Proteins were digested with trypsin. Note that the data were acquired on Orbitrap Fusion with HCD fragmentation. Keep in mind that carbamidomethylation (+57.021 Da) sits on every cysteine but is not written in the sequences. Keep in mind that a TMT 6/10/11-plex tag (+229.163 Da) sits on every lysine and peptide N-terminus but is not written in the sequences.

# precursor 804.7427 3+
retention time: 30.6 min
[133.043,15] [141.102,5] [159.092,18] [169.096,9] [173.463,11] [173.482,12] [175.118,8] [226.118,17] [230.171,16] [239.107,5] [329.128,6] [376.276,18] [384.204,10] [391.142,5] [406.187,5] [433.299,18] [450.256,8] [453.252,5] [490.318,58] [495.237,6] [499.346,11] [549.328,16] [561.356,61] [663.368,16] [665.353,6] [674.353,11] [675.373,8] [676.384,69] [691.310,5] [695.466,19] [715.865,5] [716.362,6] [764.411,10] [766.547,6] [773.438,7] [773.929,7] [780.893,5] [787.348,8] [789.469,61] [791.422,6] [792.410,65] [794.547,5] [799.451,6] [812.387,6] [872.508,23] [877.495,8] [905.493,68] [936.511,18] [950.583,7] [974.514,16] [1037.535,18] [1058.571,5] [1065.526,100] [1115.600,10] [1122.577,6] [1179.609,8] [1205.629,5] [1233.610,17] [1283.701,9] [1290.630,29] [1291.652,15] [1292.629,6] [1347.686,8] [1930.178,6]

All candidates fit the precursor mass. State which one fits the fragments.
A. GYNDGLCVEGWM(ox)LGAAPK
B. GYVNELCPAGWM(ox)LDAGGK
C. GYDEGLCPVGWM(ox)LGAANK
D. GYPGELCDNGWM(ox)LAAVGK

It's B: GYVNELCPAGWM(ox)LDAGGK.

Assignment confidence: very high, 99%
Explained peaks:
m/z 133.043: immonium C(cam)
m/z 141.102: int(PA-CO)
m/z 159.092: immonium W
m/z 169.096: int(PA)
m/z 226.118: int(PAG)
m/z 230.171: cleaved tag
m/z 329.128: int(CPA)
m/z 376.276: y(1)+
m/z 391.142: int(GWM(ox))
m/z 433.299: y(2)+
m/z 450.256: b(2)+
m/z 490.318: y(3)+
m/z 549.328: b(3)+
m/z 561.356: y(4)+
m/z 663.368: b(4)+
m/z 665.353: y(11)-H2O++
m/z 674.353: y(11)++
m/z 676.384: y(5)+
m/z 764.411: a(5)+
m/z 789.469: y(6)+
m/z 792.410: b(5)+
m/z 872.508: y(7)-CH4SO+
m/z 877.495: a(6)+
m/z 905.493: b(6)+
m/z 936.511: y(7)+
m/z 1037.535: a(7)+
m/z 1065.526: b(7)+
m/z 1115.600: y(9)-CH4SO+
m/z 1122.577: y(8)+
m/z 1179.609: y(9)+
m/z 1205.629: a(9)+
m/z 1233.610: b(9)+
m/z 1283.701: y(11)-CH4SO+
m/z 1290.630: b(10)+
m/z 1347.686: y(11)+